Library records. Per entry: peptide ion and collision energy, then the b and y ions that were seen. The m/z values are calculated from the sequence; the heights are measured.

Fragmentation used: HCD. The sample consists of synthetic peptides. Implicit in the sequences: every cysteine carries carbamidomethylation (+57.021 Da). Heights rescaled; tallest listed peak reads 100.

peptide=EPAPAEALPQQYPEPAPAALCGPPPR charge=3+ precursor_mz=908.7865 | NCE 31
1) (175.119, 41) <y1>
2) (227.103, 64) <b2>
3) (298.140, 31) <b3>
4) (395.193, 30) <b4>
5) (466.277, 30) <y4>
6) (518.274, 92) <y10(2+)>
7) (523.299, 21) <y5>
8) (553.792, 2) <y11(2+)>
9) (595.272, 8) <b6>
10) (602.319, 57) <y12(2+)>
11) (666.309, 23) <b7>
12) (666.840, 5) <y13(2+)>
13) (683.329, 15) <y6>
14) (715.366, 31) <y14(2+)>
15) (779.393, 100) <b8>
16) (796.413, 19) <y7>
17) (796.898, 4) <y15(2+)>
18) (867.451, 19) <y8>
19) (876.446, 11) <b9>
20) (938.488, 6) <y9>
21) (973.483, 16) <y18(2+)>
22) (1004.505, 10) <b10>
23) (1035.540, 76) <y10>
24) (1106.578, 13) <y11>
25) (1132.563, 12) <b11>
26) (1203.630, 82) <y12>
27) (1249.628, 1) <y24(2+)>
28) (1295.627, 17) <b12>
29) (1332.673, 10) <y13>
30) (1429.726, 76) <y14>
31) (1592.789, 3) <y15>
32) (1857.902, 1) <b18>

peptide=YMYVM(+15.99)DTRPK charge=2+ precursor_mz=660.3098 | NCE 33
1) (147.113, 22) <y1>
2) (244.166, 28) <y2>
3) (295.111, 100) <b2>
4) (431.726, 34) <y7(2+)>
5) (458.174, 41) <b3>
6) (501.314, 100) <y4>
7) (513.258, 20) <y8(2+)>
8) (616.341, 47) <y5>
9) (763.377, 94) <y6>
10) (862.445, 67) <y7>
11) (1025.508, 99) <y8>

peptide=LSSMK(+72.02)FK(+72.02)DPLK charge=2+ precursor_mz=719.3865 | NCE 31
1) (147.113, 53) <y1>
2) (201.123, 34) <b2>
3) (260.197, 10) <y2>
4) (288.155, 15) <b3>
5) (310.160, 4) <b5(2+)>
6) (336.700, 1) <y5(2+)>
7) (357.250, 74) <y3>
8) (410.234, 3) <y6(2+)>
9) (419.196, 24) <b4>
10) (472.277, 24) <y4>
11) (510.292, 13) <y7(2+)>
12) (541.265, 1) <b8(2+)>
13) (575.812, 9) <y8(2+)>
14) (619.328, 10) <y9(2+)>
15) (662.844, 1) <y10(2+)>
16) (672.393, 45) <y5>
17) (766.380, 4) <b6>
18) (819.461, 100) <y6>
19) (1019.577, 46) <y7>
20) (1081.523, 1) <b8>
21) (1150.618, 14) <y8>
22) (1178.576, 1) <b9>
23) (1237.650, 25) <y9>
24) (1324.682, 8) <y10>

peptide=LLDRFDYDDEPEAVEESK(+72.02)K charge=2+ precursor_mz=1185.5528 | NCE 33
1) (147.113, 18) <y1>
2) (347.229, 55) <y2>
3) (434.261, 49) <y3>
4) (563.304, 41) <y4>
5) (690.309, 10) <b11(2+)>
6) (692.346, 52) <y5>
7) (760.399, 49) <b6>
8) (791.415, 14) <y6>
9) (862.452, 15) <y7>
10) (1038.489, 53) <b8>
11) (1088.547, 40) <y9>
12) (1153.516, 100) <b9>
13) (1282.559, 90) <b10>
14) (1508.654, 31) <b12>
15) (1579.691, 25) <b13>
16) (1610.707, 13) <y13>
17) (1678.760, 21) <b14>
18) (1936.845, 13) <b16>

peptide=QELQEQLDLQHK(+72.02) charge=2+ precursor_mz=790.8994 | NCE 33
1) (110.071, 14) <immonium H>
2) (258.108, 17) <b2>
3) (356.193, 100) <y2>
4) (371.193, 43) <b3>
5) (484.251, 2) <y3>
6) (499.251, 8) <b4>
7) (712.362, 28) <y5>
8) (756.352, 2) <b6>
9) (825.446, 2) <y6>

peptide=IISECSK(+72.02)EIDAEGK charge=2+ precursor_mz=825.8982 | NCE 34
1) (147.113, 40) <y1>
2) (204.134, 84) <y2>
3) (227.175, 87) <b2>
4) (314.207, 32) <b3>
5) (333.177, 33) <y3>
6) (404.214, 53) <y4>
7) (519.241, 100) <y5>
8) (566.781, 19) <b9(2+)>
9) (632.325, 74) <y6>
10) (761.368, 75) <y7>
11) (961.484, 45) <y8>
12) (1048.516, 94) <y9>

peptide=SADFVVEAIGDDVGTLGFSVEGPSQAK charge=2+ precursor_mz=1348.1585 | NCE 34
1) (147.113, 26) <y1>
2) (274.103, 63) <b3>
3) (421.172, 66) <b4>
4) (530.293, 44) <y5>
5) (587.315, 100) <y6>
6) (716.357, 60) <y7>
7) (1106.548, 52) <y11>

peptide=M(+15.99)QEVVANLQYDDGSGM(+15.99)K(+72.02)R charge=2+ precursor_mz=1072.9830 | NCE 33
1) (175.119, 25) <y1>
2) (276.101, 72) <b2>
3) (405.144, 100) <b3>
4) (504.212, 62) <b4>
5) (723.345, 37) <y6>
6) (838.372, 18) <y7>
7) (953.399, 13) <y8>
8) (1116.463, 22) <y9>
9) (1244.521, 22) <y10>
10) (1357.605, 11) <y11>
11) (1471.648, 23) <y12>
12) (1542.685, 23) <y13>
13) (1641.754, 14) <y14>
14) (1740.822, 11) <y15>

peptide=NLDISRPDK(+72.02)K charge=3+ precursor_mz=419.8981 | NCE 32
1) (147.113, 57) <y1>
2) (228.134, 100) <b2>
3) (343.161, 1) <b3>
4) (347.229, 23) <y2>
5) (401.725, 26) <y6(2+)>
6) (458.267, 27) <y7(2+)>
7) (515.780, 44) <y8(2+)>
8) (559.309, 6) <y4>
9) (572.322, 6) <y9(2+)>
10) (715.410, 2) <y5>
11) (802.442, 8) <y6>

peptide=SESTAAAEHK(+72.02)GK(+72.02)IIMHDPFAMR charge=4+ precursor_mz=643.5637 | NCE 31
1) (175.119, 38) <y1>
2) (217.082, 100) <b2>
3) (304.114, 11) <b3>
4) (362.168, 3) <b10(3+)>
5) (437.205, 16) <y7(2+)>
6) (502.726, 9) <y8(2+)>
7) (524.265, 3) <y4>
8) (559.268, 5) <y9(2+)>
9) (608.980, 9) <y14(3+)>
10) (621.318, 69) <y5>
11) (671.318, 7) <b12(2+)>
12) (675.673, 12) <y16(3+)>
13) (699.352, 16) <y17(3+)>
14) (723.031, 22) <y18(3+)>
15) (732.353, 2) <b19(3+)>
16) (736.345, 17) <y6>
17) (744.379, 13) <y12(2+)>
18) (756.714, 10) <y19(3+)>
19) (785.724, 50) <y20(3+)>
20) (844.437, 8) <y13(2+)>
21) (849.922, 2) <b15(2+)>
22) (873.404, 12) <y7>
23) (912.966, 10) <y14(2+)>
24) (918.451, 3) <b16(2+)>
25) (977.487, 13) <y15(2+)>
26) (1004.444, 11) <y8>
27) (1013.006, 7) <y16(2+)>
28) (1024.491, 2) <b18(2+)>
29) (1048.524, 16) <y17(2+)>
30) (1084.043, 5) <y18(2+)>
31) (1117.528, 4) <y9>
32) (1141.512, 1) <b11>
33) (1242.604, 2) <y21(2+)>

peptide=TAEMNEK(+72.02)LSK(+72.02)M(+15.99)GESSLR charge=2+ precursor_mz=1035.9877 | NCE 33
1) (173.092, 49) <b2>
2) (175.119, 52) <y1>
3) (302.135, 64) <b3>
4) (375.235, 12) <y3>
5) (462.267, 59) <y4>
6) (591.310, 11) <y5>
7) (648.331, 48) <y6>
8) (676.261, 13) <b6>
9) (795.367, 18) <y7>
10) (995.483, 33) <y8>
11) (1082.515, 100) <y9>
12) (1195.599, 60) <y10>
13) (1395.715, 28) <y11>
14) (1524.757, 21) <y12>
15) (1638.800, 13) <y13>

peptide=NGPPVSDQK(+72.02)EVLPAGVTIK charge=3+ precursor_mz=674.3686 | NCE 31
1) (147.113, 46) <y1>
2) (172.072, 9) <b2>
3) (260.197, 10) <y2>
4) (269.124, 13) <b3>
5) (343.216, 39) <y7(2+)>
6) (361.245, 10) <y3>
7) (366.177, 6) <b4>
8) (399.758, 3) <y8(2+)>
9) (460.313, 3) <y4>
10) (465.246, 17) <b5>
11) (517.334, 3) <y5>
12) (552.278, 19) <b6>
13) (562.765, 11) <b10(2+)>
14) (588.372, 8) <y6>
15) (667.305, 17) <b7>
16) (668.841, 1) <b12(2+)>
17) (685.424, 100) <y7>
18) (717.367, 1) <b13(2+)>
19) (798.508, 37) <y8>
20) (828.464, 1) <y15(2+)>
21) (881.455, 9) <b17(2+)>
22) (897.577, 21) <y9>
23) (995.479, 3) <b9>
24) (1026.619, 10) <y10>
25) (1124.522, 5) <b10>
26) (1223.590, 9) <b11>
27) (1336.674, 3) <b12>

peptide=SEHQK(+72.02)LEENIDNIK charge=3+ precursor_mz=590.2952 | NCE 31
1) (147.113, 59) <y1>
2) (217.082, 13) <b2>
3) (260.197, 26) <y2>
4) (341.661, 30) <b5(2+)>
5) (354.141, 31) <b3>
6) (374.240, 7) <y3>
7) (398.203, 86) <b6(2+)>
8) (423.222, 14) <y7(2+)>
9) (462.725, 36) <b7(2+)>
10) (482.199, 33) <b4>
11) (489.267, 96) <y4>
12) (527.246, 2) <b8(2+)>
13) (584.267, 26) <b9(2+)>
14) (602.351, 56) <y5>
15) (682.315, 100) <b5>
16) (708.372, 9) <y11(2+)>
17) (716.394, 34) <y6>
18) (776.902, 2) <y12(2+)>
19) (795.400, 38) <b6>
20) (845.436, 44) <y7>
21) (924.442, 22) <b7>
22) (974.479, 21) <y8>
23) (1053.485, 5) <b8>
24) (1087.563, 2) <y9>
25) (1167.528, 1) <b9>

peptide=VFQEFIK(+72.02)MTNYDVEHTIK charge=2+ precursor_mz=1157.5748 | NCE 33
1) (147.113, 18) <y1>
2) (247.144, 35) <b2>
3) (260.197, 10) <y2>
4) (361.245, 25) <y3>
5) (375.203, 63) <b3>
6) (498.303, 67) <y4>
7) (504.245, 58) <b4>
8) (627.346, 43) <y5>
9) (651.314, 42) <b5>
10) (726.414, 39) <y6>
11) (764.398, 16) <b6>
12) (841.441, 28) <y7>
13) (964.514, 14) <b7>
14) (1004.505, 23) <y8>
15) (1118.548, 31) <y9>
16) (1219.595, 95) <y10>
17) (1350.636, 95) <y11>
18) (1550.752, 100) <y12>
19) (1663.836, 39) <y13>
20) (1810.904, 24) <y14>